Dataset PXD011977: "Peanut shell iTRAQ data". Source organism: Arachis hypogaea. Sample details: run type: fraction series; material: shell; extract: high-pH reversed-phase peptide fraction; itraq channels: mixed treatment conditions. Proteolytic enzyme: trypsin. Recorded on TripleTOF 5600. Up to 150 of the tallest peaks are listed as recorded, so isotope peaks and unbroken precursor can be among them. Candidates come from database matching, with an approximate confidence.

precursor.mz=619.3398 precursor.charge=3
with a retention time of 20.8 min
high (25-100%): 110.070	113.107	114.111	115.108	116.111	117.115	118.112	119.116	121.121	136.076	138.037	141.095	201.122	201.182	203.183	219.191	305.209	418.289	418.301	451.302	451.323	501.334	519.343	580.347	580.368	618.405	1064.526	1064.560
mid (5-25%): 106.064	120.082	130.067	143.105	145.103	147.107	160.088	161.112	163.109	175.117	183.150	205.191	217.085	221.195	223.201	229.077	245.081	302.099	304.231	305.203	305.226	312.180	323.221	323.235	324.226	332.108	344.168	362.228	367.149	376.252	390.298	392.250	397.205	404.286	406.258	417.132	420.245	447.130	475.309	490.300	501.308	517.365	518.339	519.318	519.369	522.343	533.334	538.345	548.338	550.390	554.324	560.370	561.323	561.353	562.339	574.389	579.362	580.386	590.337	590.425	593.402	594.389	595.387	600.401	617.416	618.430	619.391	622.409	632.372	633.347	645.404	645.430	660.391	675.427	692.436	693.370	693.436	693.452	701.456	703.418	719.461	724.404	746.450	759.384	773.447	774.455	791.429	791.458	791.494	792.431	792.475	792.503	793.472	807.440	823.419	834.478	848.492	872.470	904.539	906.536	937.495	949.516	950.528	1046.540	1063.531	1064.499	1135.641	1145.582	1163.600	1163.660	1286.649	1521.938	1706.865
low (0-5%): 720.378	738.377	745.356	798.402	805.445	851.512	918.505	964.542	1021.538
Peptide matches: {"[iTRAQ8plex]-LTVTDDDVIEK[iTRAQ8plex]": "almost certain, 99%"}
Mods: an iTRAQ 8-plex tag on the N-terminus and an iTRAQ 8-plex tag on K11
Elemental formula: C67[13C]14H138N18[15N]2O28
Monoisotopic mass: 1855.0400 Da
Mass error: -22.8 ppm
Backbone bonds with an ion: 9 of 10
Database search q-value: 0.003
Protein match: E1 ubiquitin-activating enzyme (Ahy_A07g032472, A0A445C6Y4)
Residues: 630-640
Organism: Arachis hypogaea
Neutral mass: 1854.998 Da
Fragment assignments: 113.11 [reporter]; 114.11 [reporter]; 115.11 [reporter]; 116.11 [reporter]; 117.12 [reporter]; 118.11 [reporter]; 119.12 [reporter]; 121.12 [reporter]; 332.11 [int TDD]; 390.30 [a1]; 418.30 [b1]; 451.32 [y1]; 501.33 [b2-H2O]; 519.34 [b2]; 562.34 [y2-H2O]; 580.37 [y2]; 590.43 [a3]; 600.40 [b3-H2O]; 675.43 [y3-H2O]; 693.45 [y3]; 701.46 [b4-H2O]; 719.46 [b4]; 792.50 [y4]; 834.48 [b5]; 949.52 [b6]; 950.53 [b6 13C]; 1046.54 [b7-H2O]; 1064.53 [b7]; 1145.58 [b8-H2O]; 1163.60 [b8]